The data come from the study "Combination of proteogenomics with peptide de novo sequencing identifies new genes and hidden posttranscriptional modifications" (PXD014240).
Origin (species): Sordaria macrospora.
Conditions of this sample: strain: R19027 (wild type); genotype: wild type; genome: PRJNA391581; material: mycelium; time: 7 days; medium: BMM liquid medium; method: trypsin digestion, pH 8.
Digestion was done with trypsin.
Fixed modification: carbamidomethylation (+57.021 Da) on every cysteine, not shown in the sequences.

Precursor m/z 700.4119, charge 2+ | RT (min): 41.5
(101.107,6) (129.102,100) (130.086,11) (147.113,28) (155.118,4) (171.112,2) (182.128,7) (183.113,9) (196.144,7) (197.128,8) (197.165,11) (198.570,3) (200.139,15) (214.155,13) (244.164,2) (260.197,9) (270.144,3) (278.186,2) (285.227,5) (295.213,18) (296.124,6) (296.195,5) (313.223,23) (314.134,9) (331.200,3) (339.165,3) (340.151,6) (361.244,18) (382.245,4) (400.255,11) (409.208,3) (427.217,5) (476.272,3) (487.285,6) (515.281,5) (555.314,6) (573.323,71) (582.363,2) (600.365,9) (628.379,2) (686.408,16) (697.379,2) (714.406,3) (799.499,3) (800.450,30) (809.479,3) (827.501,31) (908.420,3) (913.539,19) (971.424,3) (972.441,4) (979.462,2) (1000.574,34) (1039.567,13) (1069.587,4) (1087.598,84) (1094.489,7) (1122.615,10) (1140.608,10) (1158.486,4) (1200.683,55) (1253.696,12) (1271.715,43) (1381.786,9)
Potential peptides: {"KAISSLNLPDTIK": "near certain"}
Mods: none | Molecular formula: C62H110N16O20 | Calculated mass: 1398.8082 Da | Error: +0.7 ppm | Intensity explained: 86% | Bond coverage: 12 of 12
Labelled peaks:
- y1-H2O, 129.102
- y10, 1087.598
- y5, 573.323
- y11, 1200.683
- y12, 1271.715
- y9, 1000.574
- b8, 827.501
- y7, 800.450
- y1, 147.113
- b3, 313.223
- y8, 913.539
- y3, 361.244
- b3-H2O, 295.213
- y6, 686.408
- b2, 200.139
- b10, 1039.567
- b12, 1253.696
- y1-NH3, 130.086
- b4, 400.255
- b11-H2O, 1122.615
- b6, 600.365
- b2-NH3, 183.113
- PDT internal, 314.134
- y2, 260.197
- b2-H2O, 182.128
- a1, 101.107
- b5, 487.285
- PDT-H2O internal, 296.124
- y5-H2O, 555.314
- b3-NH3, 296.195
- a3, 285.227
- LPDT internal, 427.217
- b4-H2O, 382.245
- y10-H2O, 1069.587
- b7, 714.406
- y4, 476.272
- b8-H2O, 809.479
- a8, 799.499
- b6-H2O, 582.363
- b7-NH3, 697.379